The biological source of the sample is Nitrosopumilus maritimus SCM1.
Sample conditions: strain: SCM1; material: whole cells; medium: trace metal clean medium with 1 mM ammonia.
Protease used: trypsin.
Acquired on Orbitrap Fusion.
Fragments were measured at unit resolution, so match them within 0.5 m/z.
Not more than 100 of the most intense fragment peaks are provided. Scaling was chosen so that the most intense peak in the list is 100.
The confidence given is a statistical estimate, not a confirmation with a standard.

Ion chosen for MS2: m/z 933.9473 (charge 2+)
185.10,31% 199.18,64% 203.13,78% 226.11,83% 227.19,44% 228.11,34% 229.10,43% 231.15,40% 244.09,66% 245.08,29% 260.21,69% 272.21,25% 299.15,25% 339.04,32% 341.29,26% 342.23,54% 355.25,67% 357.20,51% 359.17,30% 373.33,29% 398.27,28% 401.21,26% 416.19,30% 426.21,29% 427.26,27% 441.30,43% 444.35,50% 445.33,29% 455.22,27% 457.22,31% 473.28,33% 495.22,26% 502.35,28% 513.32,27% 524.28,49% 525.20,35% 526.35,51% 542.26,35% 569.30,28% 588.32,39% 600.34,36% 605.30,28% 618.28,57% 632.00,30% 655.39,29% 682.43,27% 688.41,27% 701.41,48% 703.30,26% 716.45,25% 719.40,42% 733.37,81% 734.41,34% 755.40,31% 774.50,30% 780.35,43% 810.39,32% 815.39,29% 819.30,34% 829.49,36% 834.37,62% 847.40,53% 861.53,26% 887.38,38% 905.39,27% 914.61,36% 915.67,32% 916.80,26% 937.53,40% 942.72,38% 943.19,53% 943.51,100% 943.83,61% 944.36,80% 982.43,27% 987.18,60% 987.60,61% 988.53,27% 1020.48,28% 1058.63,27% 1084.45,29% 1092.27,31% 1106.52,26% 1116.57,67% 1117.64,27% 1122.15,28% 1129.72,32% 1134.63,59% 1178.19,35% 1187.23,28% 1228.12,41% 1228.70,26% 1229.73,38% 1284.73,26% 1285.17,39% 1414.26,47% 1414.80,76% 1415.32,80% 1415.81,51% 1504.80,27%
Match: LLQMFTLGETPSDGSSSP
Chance of being right: 90%
Modified residues: none
Molecular formula: C80H127N19O30S
Calculated mass: 1865.8717 Da
Explained intensity: 18%
Cleavages seen: 5 of 17
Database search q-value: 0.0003
Source protein: Uncharacterized protein (Nmar_0830, A9A5L5)
Location: 226-243
Taxon: Nitrosopumilus maritimus
Measured neutral mass: 1865.880 Da
Residues the ladder does not order: L1-Q3, M4-L7, G8-E9, P11-S16, S17-P18
Interpreted peaks: 199.18 a2, 203.13 y2, 272.21 y3-H2O, 355.25 b3, 416.19 y5-H2O, 605.30 a5, 716.45 b6-H2O, 733.37 y8, 829.49 b7-H2O, 834.37 y9, 847.40 b7, 1020.48 y11, 1116.57 b10-H2O, 1117.64 b10-H2O iso1, 1134.63 b10